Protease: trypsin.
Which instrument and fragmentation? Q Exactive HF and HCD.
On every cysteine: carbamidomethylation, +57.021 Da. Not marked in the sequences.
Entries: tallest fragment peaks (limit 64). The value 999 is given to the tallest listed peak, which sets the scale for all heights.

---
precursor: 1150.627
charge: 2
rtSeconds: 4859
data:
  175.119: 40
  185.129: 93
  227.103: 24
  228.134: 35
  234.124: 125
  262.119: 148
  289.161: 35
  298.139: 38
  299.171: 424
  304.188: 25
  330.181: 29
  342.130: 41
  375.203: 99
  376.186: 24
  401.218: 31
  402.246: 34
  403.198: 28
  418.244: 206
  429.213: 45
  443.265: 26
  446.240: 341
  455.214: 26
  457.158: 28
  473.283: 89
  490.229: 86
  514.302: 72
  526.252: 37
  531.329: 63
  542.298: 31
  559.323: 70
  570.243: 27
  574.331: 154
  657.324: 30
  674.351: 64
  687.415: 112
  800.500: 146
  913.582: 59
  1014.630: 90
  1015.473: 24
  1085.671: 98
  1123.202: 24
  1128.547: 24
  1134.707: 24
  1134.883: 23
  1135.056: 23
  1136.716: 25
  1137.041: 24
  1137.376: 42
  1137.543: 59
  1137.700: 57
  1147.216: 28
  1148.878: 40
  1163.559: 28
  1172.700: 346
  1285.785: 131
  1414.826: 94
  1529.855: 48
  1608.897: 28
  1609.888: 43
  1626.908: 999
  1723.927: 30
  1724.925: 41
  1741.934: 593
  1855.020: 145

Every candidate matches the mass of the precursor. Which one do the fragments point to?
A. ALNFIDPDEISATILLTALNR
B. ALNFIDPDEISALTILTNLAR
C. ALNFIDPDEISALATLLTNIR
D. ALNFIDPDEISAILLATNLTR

A

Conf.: secure
Fragment assignments: 175.119 y1 | 289.161 y2 | 402.246 y3 | 473.283 y4 | 574.331 y5 | 687.415 y6 | 800.500 y7 | 913.582 y8 | 1014.630 y9 | 1085.671 y10 | 1172.700 y11 | 1285.785 y12 | 1414.826 y13 | 1529.855 y14 | 1626.908 y15 | 1741.934 y16 | 1855.020 y17 | 185.129 b2 | 299.171 b3 | 446.240 b4 | 559.323 b5 | 674.351 b6 | 1015.473 b9 | 1128.547 b10 | 1608.897 y15-H2O | 1609.888 y15-NH3 | 1723.927 y16-H2O | 429.213 b4-NH3 | 542.298 b5-NH3 | 657.324 b6-NH3 | 418.244 a4 | 531.329 a5 | 228.134 int LN | 234.124 int NF-CO | 262.119 int NF | 342.130 int PDE | 375.203 int LNF | 376.186 int FID | 455.214 int PDEI | 457.158 int DPDE | 490.229 int NFID | 1724.925 y16-H2O iso1